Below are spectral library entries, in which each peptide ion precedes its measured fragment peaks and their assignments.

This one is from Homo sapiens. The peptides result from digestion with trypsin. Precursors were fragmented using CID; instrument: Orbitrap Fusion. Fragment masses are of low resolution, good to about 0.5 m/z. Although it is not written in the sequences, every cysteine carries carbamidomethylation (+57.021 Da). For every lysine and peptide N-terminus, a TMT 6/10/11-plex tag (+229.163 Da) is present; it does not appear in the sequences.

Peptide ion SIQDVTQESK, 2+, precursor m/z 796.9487
317.27 46 b1
376.26 46 y1
427.77 110
430.25 53 b2
457.30 59
463.38 106 y2
464.30 42 y2 M+1
542.39 54
558.39 52 b3
570.46 118
592.26 68 y3
593.28 35 y3 M+1
632.65 33
666.45 33
669.39 210
673.27 239 b4
674.42 164
686.34 61
718.22 38
719.41 32
720.30 35 y4
721.29 41
733.30 34
738.48 34
743.80 324
751.22 43
754.40 35 b5-H2O
758.06 36
759.06 73
760.78 54
762.04 98
765.17 999
767.42 125
769.32 167
770.23 72
771.03 63
772.30 78 b5
773.31 92
775.08 62
776.26 526
779.30 204
780.25 79
781.54 82
782.51 84
788.61 338
821.24 73 y5
822.24 69
832.11 104
866.71 34
873.23 33 b6
920.33 154 y6
921.26 200
1002.23 33
1035.26 41
1036.35 60
1131.27 81
1164.25 58
1277.50 52
1364.63 55
1434.65 46
1435.74 264
1436.72 73
1438.71 38
1439.60 52
Reliability: 0.99